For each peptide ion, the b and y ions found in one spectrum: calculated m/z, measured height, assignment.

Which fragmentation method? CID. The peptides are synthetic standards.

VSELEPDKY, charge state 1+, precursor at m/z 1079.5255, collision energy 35
310.176	42	y2
316.150	4	b3
425.203	29	y3
429.234	10	b4
522.256	999	y4
558.277	70	b5
651.298	47	y5
655.330	7	b6
764.383	174	y6
770.357	31	b7
893.425	69	y7
898.452	68	b8
980.457	43	y8

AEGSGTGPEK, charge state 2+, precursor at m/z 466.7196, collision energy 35
201.087	359	b2
258.108	71	b3
266.142	8	y5^2+
276.155	9	y2
338.169	22	y7^2+
345.140	20	b4
373.208	33	y3
430.230	200	y4
431.201	80	y9^2+
503.210	76	b6
531.277	27	y5
560.231	13	b7
588.299	95	y6
675.331	120	y7
732.352	999	y8
786.326	51	b9

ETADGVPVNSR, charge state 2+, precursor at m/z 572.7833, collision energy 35
175.119	235	y1
231.098	107	b2
262.151	301	y2
302.135	67	b3
336.195	26	y6^2+
364.706	8	y7^2+
376.194	568	y3
417.162	363	b4
422.220	34	y8^2+
457.738	362	y9^2+
474.183	137	b5
475.262	194	y4
508.262	63	y10^2+
572.315	20	y5
573.251	19	b6
670.304	30	b7
671.383	355	y6
728.405	999	y7
769.373	106	b8
843.432	512	y8
883.416	64	b9
914.469	446	y9
970.448	39	b10
1015.517	2	y10

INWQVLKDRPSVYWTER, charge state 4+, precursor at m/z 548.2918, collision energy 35
175.119	44	y1
203.108	20	y3^2+
228.134	232	b2
296.148	88	y4^2+
304.162	80	y2
377.680	94	y5^2+
385.221	28	b9^3+
398.540	7	y9^3+
405.209	549	y3
414.214	50	b3
417.572	8	b10^3+
427.214	49	y6^2+
436.883	9	y10^3+
470.730	52	y7^2+
479.581	145	y11^3+
479.605	145	b12^3+
499.277	35	b8^2+
517.276	67	y12^3+
519.256	113	y8^2+
542.272	53	b4
577.327	15	b9^2+
591.289	600	y4
592.985	244	y14^3+
597.307	54	y9^2+
625.854	45	b10^2+
629.669	44	b15^3+
641.341	66	b5
654.820	41	y10^2+
669.370	73	b11^2+
672.683	62	b16^3+
718.868	999	y11^2+
718.904	999	b12^2+
754.352	90	y5
754.425	90	b6
775.410	95	y12^2+
800.436	576	b13^2+
824.944	114	y13^2+
853.420	14	y6
882.520	4	b7
888.973	34	y14^2+
893.475	50	b14^2+
940.452	3	y7
943.999	20	b15^2+
982.013	5	y15^2+
997.547	7	b8
1008.521	1	b16^2+
1037.505	11	y8
1153.648	2	b9

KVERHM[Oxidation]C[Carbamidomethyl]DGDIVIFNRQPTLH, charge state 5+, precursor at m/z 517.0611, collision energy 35
156.077	12	y1
179.110	1	b3^2+
228.171	2	b2
234.134	5	y4^2+
251.145	4	y6^3+
257.161	3	b4^2+
269.161	6	y2
289.159	1	y7^3+
298.164	3	y5^2+
325.690	2	b5^2+
338.182	17	y8^3+
357.213	5	b3
358.160	1	b8^3+
370.208	17	y3
375.877	167	y9^3+
376.214	167	y6^2+
377.167	24	b9^3+
399.208	7	b6^2+
408.900	147	y10^3+
415.510	48	b10^3+
433.236	68	y7^2+
446.594	25	y11^3+
453.204	37	b11^3+
467.261	19	y4
479.223	8	b7^2+
486.227	214	b12^3+
503.944	28	y13^3+
506.770	442	y8^2+
513.314	1	b4
523.922	40	b13^3+
536.737	4	b8^2+
542.286	5	y14^3+
563.312	999	y9^2+
565.247	21	b9^2+
572.945	20	b14^3+
595.320	5	y5
595.630	5	y15^3+
612.846	255	y10^2+
622.761	206	b10^2+
644.642	7	y16^3+
650.373	6	b5
662.993	8	b16^3+
669.388	30	y11^2+
679.303	738	b11^2+
690.328	7	y17^3+
705.679	7	b17^3+
728.837	399	b12^2+
738.030	1	b18^3+
742.362	1	y18^3+
751.421	1	y6
755.412	2	y13^2+
771.712	3	b19^3+
785.376	30	y19^3+
785.379	30	b13^2+
797.409	2	b6
809.407	2	b20^3+
818.399	1	y20^3+
865.464	5	y7
892.941	1	y15^2+
957.439	1	b7
1012.532	1	y8
1058.015	1	b17^2+

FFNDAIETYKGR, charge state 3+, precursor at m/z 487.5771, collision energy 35
175.119	13	y1
232.140	5	y2
262.153	10	y4^2+
295.144	120	b2
312.677	19	y5^2+
360.235	8	y3
377.198	27	y6^2+
409.187	14	b3
433.740	34	y7^2+
469.259	151	y8^2+
523.299	6	y4
524.214	28	b4
526.772	82	y9^2+
583.794	999	y10^2+
595.251	6	b5
615.295	1	b10^2+
624.346	20	y5
643.806	8	b11^2+
657.328	196	y11^2+
708.335	3	b6
753.389	15	y6
837.378	3	b7
866.473	3	y7

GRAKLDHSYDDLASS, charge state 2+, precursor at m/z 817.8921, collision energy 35
264.119	3	y3
285.167	5	b3
377.203	14	y4
389.720	9	b7^2+
413.262	36	b4
433.236	13	b8^2+
492.230	23	y5
514.767	28	b9^2+
526.346	43	b5
555.223	15	y10^2+
572.281	118	b10^2+
607.257	21	y6
611.765	29	y11^2+
629.794	389	b11^2+
641.373	648	b6
686.336	680	b12^2+
711.331	13	y13^2+
721.855	999	b13^2+
765.371	924	b14^2+
770.320	23	y7
778.432	184	b7
789.381	16	y14^2+
857.352	19	y8
865.464	61	b8
994.411	422	y9
1028.527	85	b9
1109.438	54	y10
1143.554	195	b10
1222.522	27	y11
1258.581	115	b11
1350.617	4	y12
1371.665	21	b12
1421.654	16	y13
1442.702	11	b13

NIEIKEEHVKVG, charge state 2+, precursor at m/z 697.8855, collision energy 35
228.134	139	b2
303.203	73	y3
357.177	119	b3
402.271	106	y4
463.259	32	y8^2+
470.261	110	b4
497.254	132	b8^2+
519.801	51	y9^2+
539.330	64	y5
584.322	208	y10^2+
598.356	58	b5
610.835	445	b10^2+
660.370	999	b11^2+
668.373	100	y6
797.415	83	y7
856.441	71	b7
925.510	26	y8
993.500	145	b8
1038.594	193	y9
1092.568	331	b9
1167.637	114	y10
1220.663	20	b10

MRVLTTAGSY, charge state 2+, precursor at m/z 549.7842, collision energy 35
182.081	409	y1
269.113	223	y2
288.149	97	b2
301.178	4	b5^2+
326.135	247	y3
387.217	91	b3
387.221	91	b7^2+
397.172	167	y4
415.731	40	b8^2+
459.247	493	b9^2+
484.264	9	y9^2+
498.219	292	y5
500.301	566	b4
599.267	432	y6
601.349	393	b5
702.397	315	b6
712.351	50	y7
773.434	814	b7
811.420	104	y8
830.455	439	b8
917.487	999	b9
967.521	13	y9

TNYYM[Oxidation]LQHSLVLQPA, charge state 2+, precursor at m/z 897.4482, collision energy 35
315.166	35	y3
379.161	5	b3
428.250	28	y4
527.319	10	y5
534.234	3	b8^2+
542.225	4	b4
553.322	3	y10^2+
577.750	3	b9^2+
634.292	76	b10^2+
640.403	5	y6
683.827	439	b11^2+
708.371	8	y12^2+
727.435	7	y7
740.369	370	b12^2+
789.903	4	y13^2+
802.344	10	b6
804.398	999	b13^2+
852.924	70	b14^2+
864.494	13	y8
930.403	11	b7
992.552	8	y9
1067.462	8	b8
1105.636	5	y10
1154.494	5	b9
1267.578	102	b10
1366.646	234	b11
1415.735	4	y12
1479.730	215	b12
1607.789	395	b13

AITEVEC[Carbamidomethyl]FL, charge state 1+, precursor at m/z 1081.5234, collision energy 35
415.219	29	b4
439.201	43	y3
514.287	111	b5
568.244	103	y4
643.330	183	b6
667.312	62	y5
796.355	61	y6
803.360	413	b7
897.402	180	y7
950.429	999	b8